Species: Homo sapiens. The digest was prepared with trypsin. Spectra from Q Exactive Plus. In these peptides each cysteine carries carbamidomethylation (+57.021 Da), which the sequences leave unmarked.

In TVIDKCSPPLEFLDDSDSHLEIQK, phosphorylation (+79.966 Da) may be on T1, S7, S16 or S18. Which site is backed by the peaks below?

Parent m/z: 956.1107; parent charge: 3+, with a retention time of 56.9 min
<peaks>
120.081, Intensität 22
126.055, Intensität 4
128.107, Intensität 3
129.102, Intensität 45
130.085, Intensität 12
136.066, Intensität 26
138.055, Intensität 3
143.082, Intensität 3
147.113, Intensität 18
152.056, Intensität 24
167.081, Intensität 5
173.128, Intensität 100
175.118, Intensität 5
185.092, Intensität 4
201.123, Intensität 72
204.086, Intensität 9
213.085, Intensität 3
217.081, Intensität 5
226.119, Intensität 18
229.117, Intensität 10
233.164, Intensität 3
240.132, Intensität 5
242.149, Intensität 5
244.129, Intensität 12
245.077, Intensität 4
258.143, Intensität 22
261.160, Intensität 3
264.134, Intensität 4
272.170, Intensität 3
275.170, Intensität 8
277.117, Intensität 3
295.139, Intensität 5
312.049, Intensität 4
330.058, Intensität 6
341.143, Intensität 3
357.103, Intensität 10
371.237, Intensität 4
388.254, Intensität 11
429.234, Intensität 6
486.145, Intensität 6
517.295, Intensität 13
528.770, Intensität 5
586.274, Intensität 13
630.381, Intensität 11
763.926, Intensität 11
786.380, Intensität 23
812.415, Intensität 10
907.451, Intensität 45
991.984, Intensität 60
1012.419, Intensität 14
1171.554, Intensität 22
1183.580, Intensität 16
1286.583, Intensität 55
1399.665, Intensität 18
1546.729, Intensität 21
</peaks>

S7 is the site: TVIDKCS[Phospho]PPLEFLDDSDSHLEIQK. ion(s): b2 at 201.123 and b4 at 429.234 | fits: S7 | does not fit: T1. Modification at S7 explains y17^2 at 991.984, y10 at 1171.554 and y11 at 1286.583; modification at S16 does not. Compatible with y17^2 at 991.984, y10 at 1171.554 and y11 at 1286.583: S7. Not compatible: S18.

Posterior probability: 99%
Ions assigned: {"y1": 147.11, "y2": 275.17, "y3": 388.25, "y4": 517.30, "y5": 630.38, "y9^2": 528.77, "y10": 1171.55, "y11": 1286.58, "y12": 1399.67, "y13": 1546.73, "y17^2": 991.98, "b2": 201.12, "b4": 429.23, "y1-18": 129.10, "y1-17": 130.09, "y2-17": 258.14, "b7-98": 786.38, "a2": 173.13, "internal ID": 229.12, "internal FL-28": 233.16, "internal IQ": 242.15, "internal DK": 244.13, "internal FL": 261.16, "internal EF": 277.12, "imm. F": 120.08}